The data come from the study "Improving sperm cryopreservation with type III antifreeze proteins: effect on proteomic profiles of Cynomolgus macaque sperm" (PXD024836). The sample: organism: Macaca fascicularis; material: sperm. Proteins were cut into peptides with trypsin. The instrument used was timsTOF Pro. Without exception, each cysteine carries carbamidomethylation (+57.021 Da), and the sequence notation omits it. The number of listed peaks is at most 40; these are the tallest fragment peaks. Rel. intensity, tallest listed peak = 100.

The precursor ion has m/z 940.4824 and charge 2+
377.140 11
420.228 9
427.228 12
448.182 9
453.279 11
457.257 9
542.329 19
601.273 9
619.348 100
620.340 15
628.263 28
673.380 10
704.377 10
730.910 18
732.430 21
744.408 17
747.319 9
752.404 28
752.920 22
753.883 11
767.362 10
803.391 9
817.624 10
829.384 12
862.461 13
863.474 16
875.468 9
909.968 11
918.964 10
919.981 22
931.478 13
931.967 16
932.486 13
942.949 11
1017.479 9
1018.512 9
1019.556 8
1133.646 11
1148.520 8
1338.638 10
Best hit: DFNPTATVK[+43.0058]MLPTFVR
Posterior probability: 40%
Alternative assignments: none
Observed mass: 1878.950 Da
Matched peaks: y5 = 619.348 | y6 = 732.430 | y7 = 863.474 | y9 = 1133.646 | y13++ = 752.404 | b3 = 377.140 | b7 = 747.319 | b9 = 1017.479 | b10 = 1148.520 | b6-H2O = 628.263 | prec-H2O++ = 931.478 | prec-NH3++ = 931.967